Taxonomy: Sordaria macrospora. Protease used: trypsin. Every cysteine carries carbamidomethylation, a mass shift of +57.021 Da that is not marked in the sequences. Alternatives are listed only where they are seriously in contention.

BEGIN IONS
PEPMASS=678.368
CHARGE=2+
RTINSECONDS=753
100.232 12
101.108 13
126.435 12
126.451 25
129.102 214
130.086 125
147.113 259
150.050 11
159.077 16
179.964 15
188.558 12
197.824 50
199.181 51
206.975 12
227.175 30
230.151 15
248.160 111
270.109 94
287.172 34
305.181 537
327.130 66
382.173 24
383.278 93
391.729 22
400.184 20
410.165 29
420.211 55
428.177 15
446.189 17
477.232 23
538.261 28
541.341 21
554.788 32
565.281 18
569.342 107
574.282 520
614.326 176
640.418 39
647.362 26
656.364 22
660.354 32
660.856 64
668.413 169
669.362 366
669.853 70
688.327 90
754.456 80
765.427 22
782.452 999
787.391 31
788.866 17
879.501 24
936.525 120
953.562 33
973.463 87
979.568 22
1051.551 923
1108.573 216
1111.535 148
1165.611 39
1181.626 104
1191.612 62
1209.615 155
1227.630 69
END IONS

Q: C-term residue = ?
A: The residue is lysine (K).

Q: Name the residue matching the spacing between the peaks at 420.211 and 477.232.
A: The residue mass of glycine (G) is 57.021, which matches the gap of 57.021.

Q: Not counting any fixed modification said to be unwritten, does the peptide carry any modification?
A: No, none.

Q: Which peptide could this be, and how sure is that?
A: LLRGEVNPGDGTK [firm]

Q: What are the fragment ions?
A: immonium K = 101.108, y1-18 = 129.102, y1-17 = 130.086, y1 = 147.113, int. GT = 159.077, a2 = 199.181, b2 = 227.175, y2-18 = 230.151, y2 = 248.160, int. PGD = 270.109, y3-18 = 287.172, y3 = 305.181, int. PGDG = 327.130, b3 = 383.278, b7(2+) = 391.729, int. GEVN = 400.184, y4 = 420.211, int. PGDGT = 428.177, y5 = 477.232, b11(2+) = 554.788, y11(2+) = 565.281, b5 = 569.342, y6 = 574.282, a6 = 640.418, b6 = 668.413, parent-18(2+) = 669.362, parent-17(2+) = 669.853, y7 = 688.327, a7 = 754.456, b7-17 = 765.427, b7 = 782.452, y8 = 787.391, b8 = 879.501, b9 = 936.525, y10 = 973.463, b10 = 1051.551, b11 = 1108.573, y11-18 = 1111.535, a12 = 1181.626, b12-18 = 1191.612, b12 = 1209.615

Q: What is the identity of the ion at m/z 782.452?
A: The ion b7 accounts for m/z 782.452: the first 7 residues (LLRGEVN), charge 1+.

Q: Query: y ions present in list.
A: y1, y2, y3, y4, y5, y6, y7, y8, y10 and y11.

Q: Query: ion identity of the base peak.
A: Peak m/z 782.452 -> b7: the first 7 residues (LLRGEVN), charge 1+.

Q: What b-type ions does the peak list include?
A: b2, b3, b5, b6, b7, b8, b9, b10, b11 and b12.